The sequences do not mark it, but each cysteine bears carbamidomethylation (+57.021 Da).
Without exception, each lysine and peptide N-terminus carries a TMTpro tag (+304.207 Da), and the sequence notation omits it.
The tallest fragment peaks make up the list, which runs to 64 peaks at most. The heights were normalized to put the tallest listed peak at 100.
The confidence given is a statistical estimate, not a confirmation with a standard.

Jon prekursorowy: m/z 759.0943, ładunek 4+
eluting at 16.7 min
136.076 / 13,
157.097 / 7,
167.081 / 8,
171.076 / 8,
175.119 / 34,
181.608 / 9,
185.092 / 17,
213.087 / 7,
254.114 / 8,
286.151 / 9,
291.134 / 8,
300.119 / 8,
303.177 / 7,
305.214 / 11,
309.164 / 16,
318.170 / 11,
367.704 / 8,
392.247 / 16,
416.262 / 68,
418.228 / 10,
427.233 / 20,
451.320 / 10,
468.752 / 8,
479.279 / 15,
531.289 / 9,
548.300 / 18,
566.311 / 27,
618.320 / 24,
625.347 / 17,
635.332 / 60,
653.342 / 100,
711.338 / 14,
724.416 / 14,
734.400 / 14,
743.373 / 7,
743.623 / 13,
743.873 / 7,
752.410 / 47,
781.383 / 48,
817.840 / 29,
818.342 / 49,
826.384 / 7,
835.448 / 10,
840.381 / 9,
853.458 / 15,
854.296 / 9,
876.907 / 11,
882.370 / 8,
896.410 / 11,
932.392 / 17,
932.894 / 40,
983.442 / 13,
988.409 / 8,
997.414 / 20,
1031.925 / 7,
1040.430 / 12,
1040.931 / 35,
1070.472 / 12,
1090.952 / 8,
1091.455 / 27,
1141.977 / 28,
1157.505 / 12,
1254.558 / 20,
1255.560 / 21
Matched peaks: no assignments
Top hit: unknown
Observed mass: 3032.348 Da

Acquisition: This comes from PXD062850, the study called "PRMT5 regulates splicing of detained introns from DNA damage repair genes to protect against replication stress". The sample analysed here came from Homo sapiens. Recorded for this sample: material: Merkel cell carcinoma cells. The peptides come from proteins digested with trypsin. Run on Orbitrap Eclipse, fragmented with HCD.